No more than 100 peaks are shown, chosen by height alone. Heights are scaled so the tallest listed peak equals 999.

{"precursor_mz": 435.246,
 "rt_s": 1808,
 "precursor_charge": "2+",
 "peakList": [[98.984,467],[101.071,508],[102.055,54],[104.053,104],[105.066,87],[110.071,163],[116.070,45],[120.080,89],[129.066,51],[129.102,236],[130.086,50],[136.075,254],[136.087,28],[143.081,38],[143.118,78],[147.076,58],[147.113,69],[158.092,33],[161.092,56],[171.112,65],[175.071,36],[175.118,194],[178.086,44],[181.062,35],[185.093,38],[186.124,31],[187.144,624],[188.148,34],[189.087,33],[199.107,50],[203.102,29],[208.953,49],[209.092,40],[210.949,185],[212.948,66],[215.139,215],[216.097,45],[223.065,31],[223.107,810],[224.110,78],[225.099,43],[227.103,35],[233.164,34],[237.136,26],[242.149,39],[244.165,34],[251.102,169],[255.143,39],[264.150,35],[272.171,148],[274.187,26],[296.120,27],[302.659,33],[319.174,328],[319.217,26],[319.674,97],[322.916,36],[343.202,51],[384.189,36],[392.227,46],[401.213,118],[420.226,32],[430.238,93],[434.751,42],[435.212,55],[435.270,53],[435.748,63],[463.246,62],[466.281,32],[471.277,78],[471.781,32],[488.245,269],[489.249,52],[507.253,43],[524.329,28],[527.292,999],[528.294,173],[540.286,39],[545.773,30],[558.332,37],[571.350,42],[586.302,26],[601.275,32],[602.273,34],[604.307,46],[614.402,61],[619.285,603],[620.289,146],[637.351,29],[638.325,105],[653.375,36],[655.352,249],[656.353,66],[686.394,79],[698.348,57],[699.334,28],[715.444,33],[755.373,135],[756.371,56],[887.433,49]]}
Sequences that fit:
#1 TLQPSAPR | 99%
Molecular formula: C37H64N12O12
Share of listed intensity explained: 27%
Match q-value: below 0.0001
Measured neutral mass: 868.477 Da
Matched peaks: 187.144 a2; 101.071 immonium Q; 319.174 y6-H2O++; 655.352 y6; 215.139 b2; 175.118 y1; 272.171 y2; 638.325 y6-NH3; 319.674 y6-H2O++ M+1; 430.238 y4; 656.353 y6 M+1; 343.202 b3; 255.143 y2-NH3; 384.189 QPSA internal; 264.150 y5++; 188.148 a2 M+1; 158.092 y1-NH3; 637.351 y6-H2O

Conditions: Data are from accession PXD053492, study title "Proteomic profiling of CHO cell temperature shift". Taxon: Cricetulus griseus. Sample details: strain: CHO-K1 (monoclonal antibody producing); material: cells; medium: SFM-II; treatment: 37 °C (no shift). Digested with trypsin. The instrument was Orbitrap Eclipse, and the fragmentation method was HCD.